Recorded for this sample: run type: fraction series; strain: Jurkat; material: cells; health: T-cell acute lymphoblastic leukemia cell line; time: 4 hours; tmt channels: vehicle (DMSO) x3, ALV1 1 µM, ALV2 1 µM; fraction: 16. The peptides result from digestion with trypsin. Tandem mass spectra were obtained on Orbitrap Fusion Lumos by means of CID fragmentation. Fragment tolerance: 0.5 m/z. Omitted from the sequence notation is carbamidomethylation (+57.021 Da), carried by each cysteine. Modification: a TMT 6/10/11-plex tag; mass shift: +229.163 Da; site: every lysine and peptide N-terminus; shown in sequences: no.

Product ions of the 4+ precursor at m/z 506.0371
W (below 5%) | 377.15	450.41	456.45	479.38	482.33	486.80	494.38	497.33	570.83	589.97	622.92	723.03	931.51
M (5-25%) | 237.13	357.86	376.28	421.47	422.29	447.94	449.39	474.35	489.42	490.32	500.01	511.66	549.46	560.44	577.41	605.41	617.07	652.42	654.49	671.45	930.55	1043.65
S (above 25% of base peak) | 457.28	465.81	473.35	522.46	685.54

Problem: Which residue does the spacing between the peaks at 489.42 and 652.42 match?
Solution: Spacing 163.00 -> tyrosine (Y), residue mass 163.06.

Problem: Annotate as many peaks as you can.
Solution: b4++ = 357.86, y1 = 376.28, y1 isotope = 377.15, b9+++ = 457.28, b6++ = 486.80, y2 = 489.42, y2 isotope = 490.32, b7++ = 560.44, b3 = 577.41, y7++ = 589.97, b8++ = 617.07, y3 = 652.42, y8++ = 654.49, b9++ = 685.54, y9++ = 723.03

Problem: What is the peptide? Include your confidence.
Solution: TVFHEEFIHYLK [high, 99%]

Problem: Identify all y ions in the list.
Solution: y1, y2, y3, y7, y8 and y9.